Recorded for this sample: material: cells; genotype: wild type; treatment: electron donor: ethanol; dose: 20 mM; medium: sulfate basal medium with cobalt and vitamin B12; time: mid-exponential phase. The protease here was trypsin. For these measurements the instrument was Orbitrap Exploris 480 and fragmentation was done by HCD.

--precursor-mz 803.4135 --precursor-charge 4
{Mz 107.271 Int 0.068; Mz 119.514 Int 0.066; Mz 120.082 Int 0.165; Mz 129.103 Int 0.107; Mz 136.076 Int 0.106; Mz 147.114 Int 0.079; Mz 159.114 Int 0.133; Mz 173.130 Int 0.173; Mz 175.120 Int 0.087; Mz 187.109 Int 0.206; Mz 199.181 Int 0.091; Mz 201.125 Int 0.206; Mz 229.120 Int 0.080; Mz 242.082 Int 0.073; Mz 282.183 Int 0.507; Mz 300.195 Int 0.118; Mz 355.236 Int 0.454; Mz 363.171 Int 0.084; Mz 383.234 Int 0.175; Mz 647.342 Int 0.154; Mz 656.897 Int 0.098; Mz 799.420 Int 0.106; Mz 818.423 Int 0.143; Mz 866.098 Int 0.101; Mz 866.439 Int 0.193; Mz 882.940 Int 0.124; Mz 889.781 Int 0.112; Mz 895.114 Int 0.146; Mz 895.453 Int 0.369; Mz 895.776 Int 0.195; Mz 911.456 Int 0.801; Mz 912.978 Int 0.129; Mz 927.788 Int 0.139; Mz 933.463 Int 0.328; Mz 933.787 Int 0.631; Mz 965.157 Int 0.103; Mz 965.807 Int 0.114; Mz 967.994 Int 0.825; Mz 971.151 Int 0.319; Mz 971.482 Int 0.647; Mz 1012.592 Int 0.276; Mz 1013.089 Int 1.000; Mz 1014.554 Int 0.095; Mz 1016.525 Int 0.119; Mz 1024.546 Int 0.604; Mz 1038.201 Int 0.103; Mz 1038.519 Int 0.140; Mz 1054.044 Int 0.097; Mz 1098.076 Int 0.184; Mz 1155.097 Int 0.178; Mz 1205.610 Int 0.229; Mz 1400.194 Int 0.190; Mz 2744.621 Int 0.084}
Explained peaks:
175.120: y1 +R
647.342: y10++
818.423: y13++ +QVD
882.940: y14++ +E
911.456: y15++ +G
967.994: y16++ +I
1024.546: y17++ +L
1098.076: y18++ +F
1155.097: y19++ +N
1205.610: y20++ +T
866.098: y22+++ +GE
895.114: y23+++ +S
933.463: y24+++ +D
971.151: y25+++ +L
187.109: b2 +VS
300.195: b3 +I
282.183: b3-H2O
159.114: a2
173.130: int(SI-CO)
201.125: int(SI)
229.120: int(LD)
363.171: int(TNF)
120.082: immonium F
866.439: y22+++ isotope
895.453: y23+++ isotope
971.482: y25+++ isotope
Potential peptides:
1. VSILDSGETNFLIGEQVDKIRFMEENAR (0.99)
PTMs: none; Elemental formula: C139H224N38O47S; Theoretical neutral mass: 3209.6027 Da; Matched intensity: 59%; Bonds covered: 15 of 27; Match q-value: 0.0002; From protein: DNA-directed RNA polymerase subunit beta' (rpoC, A0A4P6HIE3); Stretches of unproven order: V1-S2, G7-E8, Q16-D18, K19-A27